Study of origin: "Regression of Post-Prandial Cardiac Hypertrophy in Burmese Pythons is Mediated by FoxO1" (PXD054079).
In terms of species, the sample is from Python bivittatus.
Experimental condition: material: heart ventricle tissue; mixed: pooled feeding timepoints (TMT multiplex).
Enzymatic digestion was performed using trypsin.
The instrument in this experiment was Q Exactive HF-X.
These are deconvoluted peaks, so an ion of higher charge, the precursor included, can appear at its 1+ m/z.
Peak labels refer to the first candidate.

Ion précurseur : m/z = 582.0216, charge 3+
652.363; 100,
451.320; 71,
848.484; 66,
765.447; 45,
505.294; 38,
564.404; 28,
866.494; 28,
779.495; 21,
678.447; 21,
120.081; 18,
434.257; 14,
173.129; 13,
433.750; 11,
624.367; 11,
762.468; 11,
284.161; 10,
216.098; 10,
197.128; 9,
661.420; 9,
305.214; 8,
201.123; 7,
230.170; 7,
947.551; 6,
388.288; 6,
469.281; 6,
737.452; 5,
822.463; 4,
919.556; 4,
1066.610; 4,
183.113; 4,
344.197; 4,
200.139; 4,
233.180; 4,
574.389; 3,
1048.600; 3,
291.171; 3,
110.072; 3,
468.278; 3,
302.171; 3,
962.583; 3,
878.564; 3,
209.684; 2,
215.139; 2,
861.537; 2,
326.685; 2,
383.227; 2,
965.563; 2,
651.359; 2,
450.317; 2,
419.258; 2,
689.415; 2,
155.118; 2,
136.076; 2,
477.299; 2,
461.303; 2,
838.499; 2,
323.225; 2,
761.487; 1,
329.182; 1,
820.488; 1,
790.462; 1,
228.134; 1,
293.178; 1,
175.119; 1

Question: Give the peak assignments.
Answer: 120.081: F immonium, 173.129: internal TV-28, 183.113: internal TV-18, 197.128: internal IT-18, 200.139: internal NL-28, 201.123: internal TV, 215.139: internal IT, 216.098: internal TN, 228.134: internal NL, 284.161: internal TVT-18, 302.171: internal TVT, 305.214: intact tag, 329.182: internal TNL, 434.257: b1, 451.320: y1, 477.299: a2, 505.294: b2, 564.404: y2, 624.367: a3, 652.363: b3, 661.420: y3-17, 678.447: y3, 737.452: a4, 761.487: y4-18, 762.468: y4-17, 765.447: b4, 779.495: y4, 838.499: a5, 848.484: b5-18, 861.537: y5-17, 866.494: b5, 878.564: y5, 947.551: b6-18, 962.583: y6-17, 965.563: b6, 1048.600: b7-18, 1066.610: b7

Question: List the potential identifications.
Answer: [TMTpro]-EAFITVTNLK[TMTpro] (confidence 99%)

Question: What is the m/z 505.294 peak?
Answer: The peak at m/z 505.294 comes from b2, that is, the first 2 residues (EA), charge 1+.

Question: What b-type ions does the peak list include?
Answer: b1, b2, b3, b4, b5, b6 and b7.